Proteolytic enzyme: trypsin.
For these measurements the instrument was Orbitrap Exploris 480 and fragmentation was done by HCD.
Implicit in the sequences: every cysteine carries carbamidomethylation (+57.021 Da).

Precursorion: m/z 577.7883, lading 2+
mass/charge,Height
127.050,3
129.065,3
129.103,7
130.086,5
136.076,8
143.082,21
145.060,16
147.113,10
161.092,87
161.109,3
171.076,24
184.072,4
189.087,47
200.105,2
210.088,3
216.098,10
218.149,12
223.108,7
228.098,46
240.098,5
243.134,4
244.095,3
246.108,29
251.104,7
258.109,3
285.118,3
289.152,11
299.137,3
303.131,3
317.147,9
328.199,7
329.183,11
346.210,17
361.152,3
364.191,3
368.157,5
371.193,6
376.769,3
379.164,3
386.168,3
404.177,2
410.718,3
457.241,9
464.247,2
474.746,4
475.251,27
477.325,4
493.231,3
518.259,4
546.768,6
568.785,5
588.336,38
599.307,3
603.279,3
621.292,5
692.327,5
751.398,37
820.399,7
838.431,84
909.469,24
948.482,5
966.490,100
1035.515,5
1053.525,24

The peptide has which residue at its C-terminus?
Lysine [K].

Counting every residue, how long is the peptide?
It has 11 residues.

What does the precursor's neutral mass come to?
Computed: 1153.562 Da. Method: (m/z − 1.00728) × 2.

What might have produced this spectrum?
TSGASYLEQAK
Confidence: high

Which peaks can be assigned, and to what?
ion	m/z
internal-SG-H2O	127.05
internal-GA	129.07
y1-H2O	129.10
y1-NH3	130.09
imm. Y	136.08
internal-SG	145.06
y1	147.11
a2	161.09
b2-H2O	171.08
b2	189.09
internal-QA	200.11
internal-SGA	216.10
y2	218.15
internal-SY-CO	223.11
b3-H2O	228.10
internal-EQ-H2O	240.10
internal-LE	243.13
b3	246.11
internal-SY	251.10
internal-EQ	258.11
a4	289.15
b4-H2O	299.14
internal-SGAS	303.13
b4	317.15
y3-H2O	328.20
y3-NH3	329.18
y3	346.21
internal-LEQ	371.19
internal-GASY	379.16
b5-H2O	386.17
b5	404.18
y7-H2O^2+	410.72
y4-H2O	457.24
y9-H2O^2+	474.75
y4	475.25
internal-SYLE	493.23
y10-H2O^2+	518.26
parent-H2O^2+	568.79
y5	588.34
y6	751.40
y7	838.43
y8	909.47
y9-H2O	948.48
y9	966.49
y10-H2O	1035.52
y10	1053.53

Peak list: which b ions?
b2, b3, b4 and b5.